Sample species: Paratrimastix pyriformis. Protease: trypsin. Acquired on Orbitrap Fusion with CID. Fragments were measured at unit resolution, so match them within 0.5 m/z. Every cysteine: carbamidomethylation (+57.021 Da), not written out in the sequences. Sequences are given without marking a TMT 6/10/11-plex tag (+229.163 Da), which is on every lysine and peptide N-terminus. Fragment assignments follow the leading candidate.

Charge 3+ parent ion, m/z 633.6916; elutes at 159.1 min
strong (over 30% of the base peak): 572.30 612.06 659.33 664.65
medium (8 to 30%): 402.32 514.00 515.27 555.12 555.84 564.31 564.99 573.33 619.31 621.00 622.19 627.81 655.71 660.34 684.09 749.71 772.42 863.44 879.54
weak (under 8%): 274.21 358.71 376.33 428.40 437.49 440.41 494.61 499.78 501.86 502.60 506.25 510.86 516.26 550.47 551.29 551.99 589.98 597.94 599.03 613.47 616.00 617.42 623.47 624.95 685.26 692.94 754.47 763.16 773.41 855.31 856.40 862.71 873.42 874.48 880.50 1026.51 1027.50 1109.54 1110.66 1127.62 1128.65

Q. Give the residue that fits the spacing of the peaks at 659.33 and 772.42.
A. Observed 113.09, residue mass 113.08, matched to leucine or isoleucine (L/I).

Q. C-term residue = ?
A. R, that is, arginine.

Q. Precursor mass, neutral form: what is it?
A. 1898.053 Da, obtained as 3 × (m/z − 1.00728).

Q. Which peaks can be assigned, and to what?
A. y2 = 274.21; y3 = 402.32; b2 = 506.25; y9++ = 510.86; y4 = 515.27; y4 13C = 516.26; b7++ = 564.31; y5 = 572.30; y5 13C = 573.33; b8-H2O++ = 612.06; b3 = 619.31; b8++ = 621.00; p-H2O+++ = 627.81; y6 = 659.33; y6 13C = 660.34; b9++ = 664.65; b10-H2O++ = 684.09; b10++ = 692.94; b11++ = 749.71; y7 = 772.42; y7 13C = 773.41; b13++ = 863.44; y8 = 873.42; b5 = 879.54; b5 13C = 880.50; b6 = 1026.51; b7-H2O = 1109.54; b7 = 1127.62; b7 13C = 1128.65

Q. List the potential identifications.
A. FEIPYFTLSGIQVR
P(correct): 0.99
Competing matches: none close

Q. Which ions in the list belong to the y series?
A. y2, y3, y4, y5, y6, y7, y8 and y9.

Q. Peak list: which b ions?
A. b2, b3, b5, b6, b7, b8, b9, b10, b11 and b13.